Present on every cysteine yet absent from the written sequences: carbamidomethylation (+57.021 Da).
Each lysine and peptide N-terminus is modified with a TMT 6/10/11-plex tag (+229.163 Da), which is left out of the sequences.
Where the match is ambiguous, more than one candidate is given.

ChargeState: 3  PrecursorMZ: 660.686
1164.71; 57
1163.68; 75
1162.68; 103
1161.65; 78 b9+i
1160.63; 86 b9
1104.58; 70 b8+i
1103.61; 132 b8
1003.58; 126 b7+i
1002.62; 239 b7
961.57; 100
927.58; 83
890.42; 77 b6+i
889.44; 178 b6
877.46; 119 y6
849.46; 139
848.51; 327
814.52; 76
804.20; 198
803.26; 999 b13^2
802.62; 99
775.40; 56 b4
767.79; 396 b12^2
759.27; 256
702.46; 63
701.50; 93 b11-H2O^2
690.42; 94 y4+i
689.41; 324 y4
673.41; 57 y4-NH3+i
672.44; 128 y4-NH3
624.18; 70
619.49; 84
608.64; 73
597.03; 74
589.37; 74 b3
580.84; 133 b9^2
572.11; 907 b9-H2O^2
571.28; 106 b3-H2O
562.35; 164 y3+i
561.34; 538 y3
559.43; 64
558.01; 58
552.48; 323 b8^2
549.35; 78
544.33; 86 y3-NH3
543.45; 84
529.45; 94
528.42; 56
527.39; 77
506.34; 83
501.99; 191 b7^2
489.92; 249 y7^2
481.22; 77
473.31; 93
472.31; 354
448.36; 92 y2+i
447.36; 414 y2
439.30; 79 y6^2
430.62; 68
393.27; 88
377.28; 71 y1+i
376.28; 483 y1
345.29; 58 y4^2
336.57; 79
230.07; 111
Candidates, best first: {"MLDWGGITGMQNAK": "confident"}
Calculated monoisotopic mass: 1979.0374 Da
Cleavages seen: 10 of 13
Protein: Methyltransferase type 11 domain-containing protein (PECAL_3P21520, A0A8J2SJU6)
Protein positions: 200-213
Taxon: Pelagomonas calceolata
Measured neutral mass: 1979.036 Da

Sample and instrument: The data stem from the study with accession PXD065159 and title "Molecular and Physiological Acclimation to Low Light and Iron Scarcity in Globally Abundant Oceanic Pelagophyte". The sample originates from Pelagomonas calceolata. The study examines how the marine pelagophyte Pelagomonas calceolata acclimates to combined iron and light limitation. Cultures grown at high or low light and iron replete, deplete, or iron-resupplied were sampled at day and night for TMT-labelled proteomics, pooled into five TMT 10-plex sets with internal reference channels and fractionated by high-pH chromatography. Experimental condition: strain: CCMP1756; material: cells; medium: Aquil synthetic seawater; mixed conditions: iron replete, deplete and resupply at high and low light, day and night, plus pooled reference; fraction: 9. The digestion used trypsin. The peptide ions were fragmented by CID; the mass spectrometer was LTQ Orbitrap Velos. Fragments were measured at unit resolution, so match them within 0.5 m/z.